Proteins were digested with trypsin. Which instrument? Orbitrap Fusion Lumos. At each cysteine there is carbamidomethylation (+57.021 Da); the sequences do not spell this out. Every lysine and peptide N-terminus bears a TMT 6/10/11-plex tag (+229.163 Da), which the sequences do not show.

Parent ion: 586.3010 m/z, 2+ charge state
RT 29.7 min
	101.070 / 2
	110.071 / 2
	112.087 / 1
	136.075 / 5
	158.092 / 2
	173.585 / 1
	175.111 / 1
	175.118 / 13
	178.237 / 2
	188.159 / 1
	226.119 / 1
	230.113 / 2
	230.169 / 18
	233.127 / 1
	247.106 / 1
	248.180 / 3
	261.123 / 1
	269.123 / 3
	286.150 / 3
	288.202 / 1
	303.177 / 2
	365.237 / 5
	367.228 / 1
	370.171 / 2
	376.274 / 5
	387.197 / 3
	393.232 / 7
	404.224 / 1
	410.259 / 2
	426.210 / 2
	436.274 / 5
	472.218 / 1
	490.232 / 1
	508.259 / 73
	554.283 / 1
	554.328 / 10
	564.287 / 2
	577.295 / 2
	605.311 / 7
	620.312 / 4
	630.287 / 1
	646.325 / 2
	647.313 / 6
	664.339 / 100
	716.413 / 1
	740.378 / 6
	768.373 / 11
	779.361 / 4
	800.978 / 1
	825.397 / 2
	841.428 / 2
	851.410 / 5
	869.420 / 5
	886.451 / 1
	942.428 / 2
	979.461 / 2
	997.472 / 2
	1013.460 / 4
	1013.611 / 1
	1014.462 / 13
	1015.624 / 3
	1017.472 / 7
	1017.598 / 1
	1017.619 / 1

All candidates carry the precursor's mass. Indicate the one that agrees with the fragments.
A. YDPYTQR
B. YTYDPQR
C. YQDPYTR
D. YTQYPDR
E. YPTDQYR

Result: A, YDPYTQR. Count the b and y ions that match: 11 for A, 6 for B, 4 for C, 5 for D and 4 for E.

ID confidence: 99%
What each peak is: {"imm(Q)": 101.070, "imm(R-NH3)": 112.087, "imm(Y)": 136.075, "y1-NH3": 158.092, "y1": 175.118, "int(TQ)": 230.113, "tag ion": 230.169, "int(PY-CO)": 233.127, "int(PY)": 261.123, "y2-NH3": 286.150, "y2": 303.177, "a1": 365.237, "y3-NH3": 387.197, "b1": 393.232, "y3": 404.224, "b2": 508.259, "parent-H2O++": 577.295, "b3": 605.311, "y5-H2O": 646.325, "y5-NH3": 647.313, "y5": 664.339, "a4": 740.378, "b4": 768.373, "y6": 779.361, "a5": 841.428, "b5-H2O": 851.410, "b5": 869.420, "b6-H2O": 979.461, "b6": 997.472}